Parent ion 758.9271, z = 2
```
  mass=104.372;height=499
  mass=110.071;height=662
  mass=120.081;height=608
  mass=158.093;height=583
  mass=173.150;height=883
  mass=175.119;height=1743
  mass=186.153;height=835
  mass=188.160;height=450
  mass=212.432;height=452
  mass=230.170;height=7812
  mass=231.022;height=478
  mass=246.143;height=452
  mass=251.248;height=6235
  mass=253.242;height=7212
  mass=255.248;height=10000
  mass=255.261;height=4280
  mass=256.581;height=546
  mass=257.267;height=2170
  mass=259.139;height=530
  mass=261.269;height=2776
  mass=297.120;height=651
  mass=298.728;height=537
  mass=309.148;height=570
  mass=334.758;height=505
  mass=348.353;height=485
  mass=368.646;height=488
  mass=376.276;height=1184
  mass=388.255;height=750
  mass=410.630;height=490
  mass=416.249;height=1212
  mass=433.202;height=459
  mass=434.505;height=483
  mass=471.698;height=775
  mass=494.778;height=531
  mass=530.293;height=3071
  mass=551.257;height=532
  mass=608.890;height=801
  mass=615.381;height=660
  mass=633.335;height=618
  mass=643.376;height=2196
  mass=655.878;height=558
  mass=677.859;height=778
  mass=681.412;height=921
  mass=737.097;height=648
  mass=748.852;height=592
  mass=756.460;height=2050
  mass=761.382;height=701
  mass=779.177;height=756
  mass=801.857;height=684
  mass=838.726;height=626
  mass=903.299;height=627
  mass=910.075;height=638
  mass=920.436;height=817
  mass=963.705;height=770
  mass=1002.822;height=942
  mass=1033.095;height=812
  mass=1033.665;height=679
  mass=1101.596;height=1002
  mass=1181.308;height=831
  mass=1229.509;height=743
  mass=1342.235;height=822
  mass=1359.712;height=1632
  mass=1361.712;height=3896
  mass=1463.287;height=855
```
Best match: [+229.1629]-WNLLQGQTATR
Probability correct: 99%
PTMs: a TMT 6/10/11-plex tag on the N-terminus
Calculated monoisotopic mass: 1515.8361 Da
Matched intensity: 26%
Bond coverage: 6 of 10
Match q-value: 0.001
Source protein: Keratin 8 (A0A3Q2DAH1)
Taxon: Cyprinodon variegatus
Precursor neutral mass: 1515.840 Da
Order taken from the database: G6-T10
Ion assignments: cleaved tag at 230.170, b2 at 530.293, b3 at 643.376, b4 at 756.460, y1 at 175.119, b1 at 416.249, y10 at 1101.596, a1 at 388.255, y7 at 761.382, a3 at 615.381, y6 at 633.335, y1-NH3 at 158.093, y2-NH3 at 259.139

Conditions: The sample was sourced from Cyprinodon variegatus. Sample details: run type: fraction series; material: liver; sex: male; TMT mix: 5 ethinyl estradiol 100 ng/L pools and 5 solvent control (DMSO) pools; time: 7 days exposure. The digesting enzyme was trypsin. Mass spectrometer: LTQ Orbitrap Elite.